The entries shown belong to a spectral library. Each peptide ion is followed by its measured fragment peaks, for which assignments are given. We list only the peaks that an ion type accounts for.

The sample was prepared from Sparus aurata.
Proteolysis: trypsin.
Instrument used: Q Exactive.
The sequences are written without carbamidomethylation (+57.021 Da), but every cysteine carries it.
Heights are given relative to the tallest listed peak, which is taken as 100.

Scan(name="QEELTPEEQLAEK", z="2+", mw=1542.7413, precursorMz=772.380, peaks=[(129.102,30,"y1-H2O"),(130.086,12,"y1-NH3"),(147.112,34,"y1"),(197.128,9,"internal LT-H2O"),(201.087,9,"internal AE"),(215.139,15,"internal LT"),(227.101,11,"internal PE"),(230.113,23,"a2"),(240.097,25,"b2-H2O"),(241.081,23,"b2-NH3"),(243.133,10,"internal EL"),(258.108,25,"b2"),(258.144,11,"y2-H2O"),(276.154,11,"y2"),(347.191,12,"y3"),(356.144,11,"internal PEE"),(369.139,22,"b3-H2O"),(370.123,31,"b3-NH3"),(387.150,29,"b3"),(443.247,8,"y4-NH3"),(472.240,18,"y8^2+"),(482.224,16,"b4-H2O"),(484.203,17,"internal PEEQ"),(583.271,10,"b5-H2O"),(584.253,13,"b5-NH3"),(588.332,7,"y5"),(597.288,12,"internal PEEQL"),(668.320,9,"internal PEEQLA"),(717.373,12,"y6"),(763.371,25,"parent-H2O^2+"),(763.873,33,"parent-H2O^2+ 13C"),(943.471,100,"y8"),(1044.517,33,"y9")])
Est. probability: 0.99

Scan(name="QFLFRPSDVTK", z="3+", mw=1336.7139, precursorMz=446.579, peaks=[(101.071,10,"a1"),(120.080,100,"imm. F"),(129.102,52,"y1-H2O"),(130.086,37,"y1-NH3"),(147.112,45,"y1"),(183.112,6,"internal VT-H2O"),(201.122,12,"internal VT"),(230.148,6,"y2-H2O"),(248.138,8,"a2"),(248.159,22,"y2"),(258.122,13,"b2-H2O"),(259.106,4,"b2-NH3"),(300.117,6,"internal PSD"),(304.175,6,"internal FR"),(347.227,11,"y3"),(401.722,12,"y7^2+"),(417.259,4,"internal LFR"),(440.572,19,"parent-H2O^3+"),(456.217,5,"internal RPSD"),(475.256,41,"y8^2+"),(487.245,49,"b8-H2O^2+"),(531.798,23,"y9^2+"),(536.779,7,"b9-H2O^2+"),(605.332,4,"y10^2+"),(646.336,9,"y6"),(973.482,5,"b8-H2O"),(974.470,9,"b8-NH3")])
Est. probability: 0.99

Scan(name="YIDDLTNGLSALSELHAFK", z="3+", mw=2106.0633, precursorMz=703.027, peaks=[(183.113,11,"y3^2+"),(249.159,100,"a2"),(277.154,12,"b2"),(365.217,18,"y3"),(502.278,31,"y4"),(615.362,15,"y5"),(744.402,16,"y6"),(831.433,35,"y7"),(944.517,29,"y8"),(1015.557,16,"y9"),(1102.584,58,"y10"),(1272.703,18,"y12")])
Est. probability: 0.99